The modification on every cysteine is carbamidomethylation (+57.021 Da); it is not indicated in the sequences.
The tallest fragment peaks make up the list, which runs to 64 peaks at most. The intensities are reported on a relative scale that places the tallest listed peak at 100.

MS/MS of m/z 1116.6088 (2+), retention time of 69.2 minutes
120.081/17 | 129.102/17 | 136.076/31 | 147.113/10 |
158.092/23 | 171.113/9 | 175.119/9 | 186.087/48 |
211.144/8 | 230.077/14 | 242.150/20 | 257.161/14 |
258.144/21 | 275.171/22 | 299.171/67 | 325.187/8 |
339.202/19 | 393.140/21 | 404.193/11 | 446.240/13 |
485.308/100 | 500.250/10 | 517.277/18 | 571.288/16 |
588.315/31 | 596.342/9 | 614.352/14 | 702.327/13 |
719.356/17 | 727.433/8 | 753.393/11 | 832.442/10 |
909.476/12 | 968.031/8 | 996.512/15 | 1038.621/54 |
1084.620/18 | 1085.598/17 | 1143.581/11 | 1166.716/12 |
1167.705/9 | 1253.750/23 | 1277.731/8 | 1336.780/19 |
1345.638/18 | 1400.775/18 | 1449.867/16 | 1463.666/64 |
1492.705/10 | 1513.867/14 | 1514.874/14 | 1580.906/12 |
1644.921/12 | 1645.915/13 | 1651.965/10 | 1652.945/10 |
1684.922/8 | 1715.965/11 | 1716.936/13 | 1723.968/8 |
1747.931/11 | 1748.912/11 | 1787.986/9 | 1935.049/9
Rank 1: NAIFAAMLM[+15.9949]SKPTLLEPLQK
Confidence in the match: 99%
Elemental formula: C101H170N24O28S2 | Monoisotopic mass: 2231.2058 Da | Mass error: -1.2 ppm | Share of listed intensity explained: 66% | Backbone bonds with an ion: 15 of 19 | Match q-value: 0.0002 | Precursor neutral mass: 2231.203 Da | Order not fixed by the main ion series: N1-A2, P12-L14, P17-L18
Marked peaks: 147.11 -> y(1) | 275.17 -> y(2) | 485.31 -> y(4) | 614.35 -> y(5) | 727.43 -> y(6) | 1038.62 -> y(9) | 1166.72 -> y(10) | 1253.75 -> y(11) | 1400.78 -> y(12) | 1513.87 -> y(13) | 1644.92 -> y(14) | 186.09 -> b(2) | 299.17 -> b(3) | 446.24 -> b(4) | 517.28 -> b(5) | 588.32 -> b(6) | 719.36 -> b(7) | 832.44 -> b(8) | 753.39 -> b(14) 2+ | 129.10 -> y(1)-H2O | 257.16 -> y(2)-H2O | 258.14 -> y(2)-NH3 | 596.34 -> y(5)-H2O | 1336.78 -> y(12)-CH4SO | 1449.87 -> y(13)-CH4SO | 1580.91 -> y(14)-CH4SO | 500.25 -> b(5)-NH3 | 571.29 -> b(6)-NH3 | 702.33 -> b(7)-NH3 | 158.09 -> a(2) | 211.14 -> int(PL) | 242.15 -> int(LQ) | 339.20 -> int(PLQ) | 120.08 -> imm. F | 1514.87 -> y(13) iso1 | 1645.92 -> y(14) iso1

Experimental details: Sample conditions: organism: Metallosphaera javensis and Candidatus Micrarchaeota ARM-1; material: whole cells; treatment: co-culture with symbiont ARM-1. The proteins were cleaved with trypsin. Acquisition: HCD on Orbitrap Exploris 480.